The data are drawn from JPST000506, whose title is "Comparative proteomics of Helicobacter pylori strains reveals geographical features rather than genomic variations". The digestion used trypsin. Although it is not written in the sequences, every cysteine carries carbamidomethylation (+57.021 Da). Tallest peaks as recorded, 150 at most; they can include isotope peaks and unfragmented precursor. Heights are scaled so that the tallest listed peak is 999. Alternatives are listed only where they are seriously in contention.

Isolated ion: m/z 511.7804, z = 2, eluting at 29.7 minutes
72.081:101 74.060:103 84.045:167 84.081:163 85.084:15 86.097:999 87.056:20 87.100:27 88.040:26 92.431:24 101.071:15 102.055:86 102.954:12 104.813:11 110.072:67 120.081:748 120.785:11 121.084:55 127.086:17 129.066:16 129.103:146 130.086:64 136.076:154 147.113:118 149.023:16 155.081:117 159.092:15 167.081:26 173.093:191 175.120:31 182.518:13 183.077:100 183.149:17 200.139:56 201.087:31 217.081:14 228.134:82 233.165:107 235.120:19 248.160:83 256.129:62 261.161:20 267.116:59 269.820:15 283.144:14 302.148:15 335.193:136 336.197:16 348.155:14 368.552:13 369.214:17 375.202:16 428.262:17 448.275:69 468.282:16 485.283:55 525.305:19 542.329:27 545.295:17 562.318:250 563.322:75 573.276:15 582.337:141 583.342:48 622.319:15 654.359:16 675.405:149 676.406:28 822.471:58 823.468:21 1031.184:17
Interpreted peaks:
147.113	y1 +K
248.160	y2 +T
335.193	y3 +S
448.275	y4 +I
562.318	y5 +N
675.405	y6 +L
822.471	y7 +F
201.087	b2 +EA
348.155	b3 +F
129.103	y1-H2O
130.086	y1-NH3
545.295	y5-NH3
183.077	b2-H2O
102.055	a1
173.093	a2
200.139	LN-CO internal
228.134	LN internal
233.165	FL-CO internal
261.161	FL internal
375.202	FLN internal
74.060	imm T
84.045	imm E-H2O
84.081	imm K-NH3
86.097	imm L/I
87.056	imm N
120.081	imm F
85.084	imm K-NH3 isotope
87.100	imm L/I isotope
121.084	imm F isotope
336.197	y3 isotope
563.322	y5 isotope
676.406	y6 isotope
823.468	y7 isotope
Proposed peptide: EAFLNISTK
Probability correct: 0.99
Not ruled out: none
Formula: C46H75N11O15
Precursor mass error: +1.8 ppm
Explained intensity: 76%
From protein: Ribitol 2-dehydrogenase (rbtD, A0AAD1DC87)
Protein positions: 68-76
Protein's organism: Helicobacter pylori
Measured neutral mass: 1021.546 Da
Order not shown by the fragments: E1-A2